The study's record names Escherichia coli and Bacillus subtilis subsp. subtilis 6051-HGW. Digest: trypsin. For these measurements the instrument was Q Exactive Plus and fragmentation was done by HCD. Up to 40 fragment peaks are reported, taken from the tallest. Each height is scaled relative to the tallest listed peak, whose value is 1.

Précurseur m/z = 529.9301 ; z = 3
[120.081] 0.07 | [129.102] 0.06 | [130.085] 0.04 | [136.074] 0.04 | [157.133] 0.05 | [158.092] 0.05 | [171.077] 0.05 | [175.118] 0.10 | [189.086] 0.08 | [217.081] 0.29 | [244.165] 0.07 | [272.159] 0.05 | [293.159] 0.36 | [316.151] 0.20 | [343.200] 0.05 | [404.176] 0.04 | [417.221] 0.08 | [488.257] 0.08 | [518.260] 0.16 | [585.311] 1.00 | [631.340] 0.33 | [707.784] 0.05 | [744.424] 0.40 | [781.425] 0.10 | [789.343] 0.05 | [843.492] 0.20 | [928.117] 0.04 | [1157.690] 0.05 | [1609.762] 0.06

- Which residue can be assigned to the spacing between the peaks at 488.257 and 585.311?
  The step is 97.054; proline (P) has residue mass 97.053 and matches it.

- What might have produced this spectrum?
  TGIAFDDSPVPAQNR, high

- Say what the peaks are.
  120.08 → imm F
158.09 → y1-NH3
175.12 → y1
244.17 → a3
272.16 → b3
293.16 → y5^2+
343.20 → b4
417.22 → y3
488.26 → y4
585.31 → y5
781.43 → y7
789.34 → b8-H2O
Apparently also in the isolation window: TDVLIDEVR, 2+, precursor 530.29. Ions: b2 217.08, b3 316.15, y4 518.26, y5 631.34, y6 744.42, y7 843.49